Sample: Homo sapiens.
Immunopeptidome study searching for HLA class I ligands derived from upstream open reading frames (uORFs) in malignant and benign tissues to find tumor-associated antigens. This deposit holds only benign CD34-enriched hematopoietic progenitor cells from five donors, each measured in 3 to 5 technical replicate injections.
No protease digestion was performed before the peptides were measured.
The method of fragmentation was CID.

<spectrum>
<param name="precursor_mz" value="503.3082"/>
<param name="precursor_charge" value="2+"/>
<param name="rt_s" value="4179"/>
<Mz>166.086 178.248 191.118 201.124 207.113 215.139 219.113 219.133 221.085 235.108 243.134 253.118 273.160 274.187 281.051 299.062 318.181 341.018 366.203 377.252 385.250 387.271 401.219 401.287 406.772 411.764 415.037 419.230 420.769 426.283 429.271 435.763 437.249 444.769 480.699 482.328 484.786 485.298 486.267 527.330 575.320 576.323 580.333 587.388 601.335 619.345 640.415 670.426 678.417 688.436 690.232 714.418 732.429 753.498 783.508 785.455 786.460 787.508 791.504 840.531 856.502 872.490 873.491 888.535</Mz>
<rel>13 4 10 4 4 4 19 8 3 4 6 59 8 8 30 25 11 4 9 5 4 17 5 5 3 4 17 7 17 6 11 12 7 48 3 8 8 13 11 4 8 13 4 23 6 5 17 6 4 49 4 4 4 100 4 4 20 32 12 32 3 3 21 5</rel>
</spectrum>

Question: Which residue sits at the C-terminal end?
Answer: Valine (V)

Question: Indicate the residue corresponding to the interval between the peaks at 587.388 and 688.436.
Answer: A difference of 101.048 is observed; it matches threonine (T), residue mass 101.048.

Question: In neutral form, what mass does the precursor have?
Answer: 1004.602 Da, from (m/z − 1.00728) × 2.

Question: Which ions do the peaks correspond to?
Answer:
y(2) +RV: 274.19
y(3) +L: 387.27
y(5) +SI: 587.39
y(6) +T: 688.44
y(7) +V: 787.51
b(2) +FA: 219.11
b(3) +V: 318.18
b(4) +T: 419.23
b(6) +SI: 619.35
b(7) +L: 732.43
b(8) +R: 888.54
b(8)^2: 444.77
y(6)-H2O: 670.43
y(7)-H2O^2: 385.25
y(8)-H2O: 840.53
y(8)-H2O^2: 420.77
b(4)-H2O: 401.22
b(6)-H2O: 601.34
b(7)-H2O: 714.42
b(8)-H2O^2: 435.76
a(2): 191.12

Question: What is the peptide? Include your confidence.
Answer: FAVTSILRV [99%]
Probably co-isolated: GRIVTLISF/2 at m/z 503.31, with y(1) 166.09, y(2) 253.12, y(3) 366.20, b(4) 426.28, b(5) 527.33, y(5) 580.33, b(6) 640.42, b(7) 753.50